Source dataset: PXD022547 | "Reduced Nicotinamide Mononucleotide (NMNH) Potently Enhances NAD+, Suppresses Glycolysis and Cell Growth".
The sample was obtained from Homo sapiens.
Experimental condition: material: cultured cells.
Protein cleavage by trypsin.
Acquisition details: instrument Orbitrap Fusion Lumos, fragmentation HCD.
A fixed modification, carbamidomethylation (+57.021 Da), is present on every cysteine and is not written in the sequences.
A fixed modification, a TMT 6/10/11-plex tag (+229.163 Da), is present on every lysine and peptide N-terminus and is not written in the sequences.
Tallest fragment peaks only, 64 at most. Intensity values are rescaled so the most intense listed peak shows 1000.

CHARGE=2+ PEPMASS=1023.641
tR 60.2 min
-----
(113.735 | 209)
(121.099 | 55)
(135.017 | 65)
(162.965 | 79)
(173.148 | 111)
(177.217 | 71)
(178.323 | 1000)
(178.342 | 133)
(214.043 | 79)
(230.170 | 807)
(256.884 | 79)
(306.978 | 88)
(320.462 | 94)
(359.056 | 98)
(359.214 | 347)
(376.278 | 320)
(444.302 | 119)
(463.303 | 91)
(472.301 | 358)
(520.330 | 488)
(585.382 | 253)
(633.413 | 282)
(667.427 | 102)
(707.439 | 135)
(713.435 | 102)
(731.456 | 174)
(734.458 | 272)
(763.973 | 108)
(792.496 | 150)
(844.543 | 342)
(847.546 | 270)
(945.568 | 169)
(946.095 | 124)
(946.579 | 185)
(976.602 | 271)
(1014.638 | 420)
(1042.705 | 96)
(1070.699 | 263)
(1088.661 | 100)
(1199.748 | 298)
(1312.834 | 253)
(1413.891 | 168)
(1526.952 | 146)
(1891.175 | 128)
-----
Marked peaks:
  376.278 y1
  463.303 y2
  520.330 y3
  633.413 y4
  734.458 y5
  847.546 y6
  976.602 y7
  667.427 y8^2+
  731.456 y9^2+
  844.543 y11^2+
  359.214 b1
  472.301 b2
  585.382 b3
  713.435 b4
  1070.699 b5
  1199.748 b6
  1312.834 b7
  1413.891 b8
  707.439 b8^2+
  1526.952 b9
  763.973 b9^2+
  792.496 b10^2+
  444.302 a2
  1042.705 a5
  1014.638 precursor-H2O^2+
  230.170 cleaved tag
What it could be:
- ELIQKELTIGSK: firm
Monoisotopic mass: 2045.2705 Da | Share of listed intensity explained: 70% | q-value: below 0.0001 | Organism: Homo sapiens | Precursor neutral mass: 2045.267 Da